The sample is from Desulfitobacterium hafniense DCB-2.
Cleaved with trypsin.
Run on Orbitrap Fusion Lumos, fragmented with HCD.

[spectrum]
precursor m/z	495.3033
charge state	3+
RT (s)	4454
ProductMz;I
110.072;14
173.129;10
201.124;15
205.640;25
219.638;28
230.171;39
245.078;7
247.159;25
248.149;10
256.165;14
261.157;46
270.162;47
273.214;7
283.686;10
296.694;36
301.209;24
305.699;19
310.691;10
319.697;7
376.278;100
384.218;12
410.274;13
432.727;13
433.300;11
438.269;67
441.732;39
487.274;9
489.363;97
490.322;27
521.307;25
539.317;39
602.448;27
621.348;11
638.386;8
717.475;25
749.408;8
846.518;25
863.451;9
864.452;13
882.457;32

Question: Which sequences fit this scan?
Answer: [+229.1629]-AHTVEDIIK[+229.1629]
Match confidence: 0.99
Other candidates: none

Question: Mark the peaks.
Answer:
- 376.278: y1+
- 489.363: y2+
- 438.269: b2+
- 270.162: b3++
- 261.157: b3-H2O++
- 539.317: b3+
- 230.171: tag ion
- 441.732: b6++
- 882.457: b6+
- 219.638: b2++
- 602.448: y3+
- 717.475: y4+
- 521.307: b3-H2O+
- 846.518: y5+
- 301.209: b1+
- 201.124: int(TV)
- 110.072: imm. H
- 864.452: b6-H2O+
- 410.274: a2+
- 432.727: b6-H2O++
- 384.218: b5++
- 310.691: b4-H2O++
- 173.129: int(TV-CO)
- 638.386: b4+
- 245.078: int(ED)
- 319.697: b4++
- 273.214: a1+

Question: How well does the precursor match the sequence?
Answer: We calculate m/z 495.3010, so the error is +4.6 ppm.

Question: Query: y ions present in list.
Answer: y1, y2, y3, y4 and y5.

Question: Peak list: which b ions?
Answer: b1, b2, b3, b4, b5 and b6.

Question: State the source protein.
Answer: Coproporphyrinogen dehydrogenase (Dhaf_3606, B8FQT6), residues 327 to 335.